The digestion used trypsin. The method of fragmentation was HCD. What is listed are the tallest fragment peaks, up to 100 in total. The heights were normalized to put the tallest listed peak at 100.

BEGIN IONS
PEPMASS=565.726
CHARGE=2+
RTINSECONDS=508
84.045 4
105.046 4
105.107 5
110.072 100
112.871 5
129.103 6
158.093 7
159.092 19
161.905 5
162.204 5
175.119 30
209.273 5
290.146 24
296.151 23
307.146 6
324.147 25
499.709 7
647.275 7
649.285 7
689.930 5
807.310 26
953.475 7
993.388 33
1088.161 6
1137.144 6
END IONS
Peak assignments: immonium H = 110.072 | y7 = 993.388 | y1 = 175.119 | y6 = 807.310 | b2 = 324.147 | y2 = 290.146 | a2 = 296.151 | immonium W = 159.092 | y5 = 647.275 | y1-NH3 = 158.093 | immonium Q-NH3 = 84.045
Proposed peptide: HWC[Carbamidomethyl]NQDDR
Match confidence: 0.99
Elemental formula: C45H63N17O16S; Calculated monoisotopic mass: 1129.4359 Da; Matched intensity: 79%; Cleavages seen: 5 of 7; Order not fixed by the main ion series: N4-D6